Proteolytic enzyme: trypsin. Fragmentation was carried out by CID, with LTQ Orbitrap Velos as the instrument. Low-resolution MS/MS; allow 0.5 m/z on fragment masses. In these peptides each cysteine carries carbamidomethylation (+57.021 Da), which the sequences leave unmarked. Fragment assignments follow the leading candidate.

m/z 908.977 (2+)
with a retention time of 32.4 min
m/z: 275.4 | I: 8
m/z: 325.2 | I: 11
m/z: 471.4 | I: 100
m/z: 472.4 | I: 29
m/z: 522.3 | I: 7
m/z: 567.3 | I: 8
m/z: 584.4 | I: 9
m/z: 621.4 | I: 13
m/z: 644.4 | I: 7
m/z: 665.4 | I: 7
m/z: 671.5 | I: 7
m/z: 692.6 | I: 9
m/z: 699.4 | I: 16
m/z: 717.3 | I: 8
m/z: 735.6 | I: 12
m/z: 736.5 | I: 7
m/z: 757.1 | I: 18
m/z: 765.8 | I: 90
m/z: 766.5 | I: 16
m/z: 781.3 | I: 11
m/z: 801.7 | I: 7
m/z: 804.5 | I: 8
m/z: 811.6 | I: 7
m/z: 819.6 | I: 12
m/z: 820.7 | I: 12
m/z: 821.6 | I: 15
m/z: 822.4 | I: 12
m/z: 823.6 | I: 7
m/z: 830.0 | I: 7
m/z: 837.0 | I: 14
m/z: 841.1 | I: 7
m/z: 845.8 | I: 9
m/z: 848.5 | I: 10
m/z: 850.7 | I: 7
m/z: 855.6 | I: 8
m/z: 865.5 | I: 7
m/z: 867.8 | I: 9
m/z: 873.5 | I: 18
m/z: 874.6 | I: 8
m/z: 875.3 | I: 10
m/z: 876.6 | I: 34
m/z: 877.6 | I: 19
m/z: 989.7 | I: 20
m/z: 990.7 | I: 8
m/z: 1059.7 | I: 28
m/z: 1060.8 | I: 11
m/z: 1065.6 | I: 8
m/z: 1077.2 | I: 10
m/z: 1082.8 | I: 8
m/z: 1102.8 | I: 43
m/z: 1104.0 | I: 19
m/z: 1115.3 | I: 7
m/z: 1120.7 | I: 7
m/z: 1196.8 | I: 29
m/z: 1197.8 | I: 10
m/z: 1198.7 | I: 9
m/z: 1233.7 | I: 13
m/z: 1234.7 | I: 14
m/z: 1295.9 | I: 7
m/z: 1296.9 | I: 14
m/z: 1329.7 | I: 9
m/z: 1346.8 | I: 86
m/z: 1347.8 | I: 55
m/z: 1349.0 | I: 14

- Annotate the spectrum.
  275.4 [y2 +QK]; 471.4 [y4 +PV]; 584.4 [y5 +I]; 811.6 [y7 +NL]; 1082.8 [y10 +SSP]; 1196.8 [y11 +N]; 1295.9 [y12 +V]; 765.8 [y14^2 +PH]; 830.0 [y15^2 +E]; 865.5 [y16^2 +A]; 522.3 [b5]; 621.4 [b6 +V]; 1120.7 [b11]; 1233.7 [b12 +L]; 1346.8 [b13 +I]; 1065.6 [y10-NH3]; 804.5 [b8-H2O]; 1329.7 [b13-NH3]; 717.3 [y13^2 or b7-H2O]; 472.4 [y4 iso1]; 1197.8 [y11 iso1]; 1347.8 [b13 iso1]

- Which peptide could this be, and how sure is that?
  SAEPHVNSSPNLIPVQK - very strong

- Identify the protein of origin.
  RNA-binding protein VTS1 (VTS1, Q08831), residues 311 to 327.

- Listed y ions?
  y2, y4, y5, y7, y10, y11, y12, y14, y15 and y16.